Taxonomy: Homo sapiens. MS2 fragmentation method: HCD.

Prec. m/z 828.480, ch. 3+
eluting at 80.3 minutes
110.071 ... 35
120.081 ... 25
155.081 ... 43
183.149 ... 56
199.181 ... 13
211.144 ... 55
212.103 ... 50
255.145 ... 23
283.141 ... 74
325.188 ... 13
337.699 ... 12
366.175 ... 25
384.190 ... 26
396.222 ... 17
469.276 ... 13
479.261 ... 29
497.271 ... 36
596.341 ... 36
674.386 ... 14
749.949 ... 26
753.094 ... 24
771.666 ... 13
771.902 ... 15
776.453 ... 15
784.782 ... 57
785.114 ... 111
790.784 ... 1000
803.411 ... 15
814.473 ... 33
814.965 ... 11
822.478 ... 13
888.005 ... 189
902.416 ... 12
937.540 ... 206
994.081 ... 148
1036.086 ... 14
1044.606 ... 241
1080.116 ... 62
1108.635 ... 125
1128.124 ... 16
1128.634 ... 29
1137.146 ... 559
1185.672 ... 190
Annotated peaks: [(337.699, "y5 2+"), (1044.606, "y8"), (749.949, "y12 2+"), (814.473, "y13 2+"), (888.005, "y14 2+"), (937.540, "y15 2+"), (994.081, "y16 2+"), (1080.116, "y18 2+"), (1108.635, "y19 2+"), (1137.146, "y20 2+"), (1185.672, "y21 2+"), (790.784, "y21 3+"), (211.144, "b2"), (325.188, "b4"), (396.222, "b5"), (497.271, "b6"), (1036.086, "y17-NH3 2+"), (1128.634, "y20-NH3 2+"), (479.261, "b6-H2O"), (183.149, "a2"), (469.276, "a6"), (822.478, "prec-H2O 3+"), (155.081, "internal PG"), (212.103, "internal PGG"), (283.141, "internal PGGA"), (384.190, "internal PGGAT"), (120.081, "immonium F")]
Best match: IPGGATLVFEVELLKIERRTEL (confidence 99%)
Mods: none
Formula: C113H191N29O33
Matched intensity: 88%
Cleavages seen: 12 of 21
Taxon: Homo sapiens
Neutral mass: 2482.418 Da
Order not fixed by the main ion series: V11-L14, K15-E17, R18-L22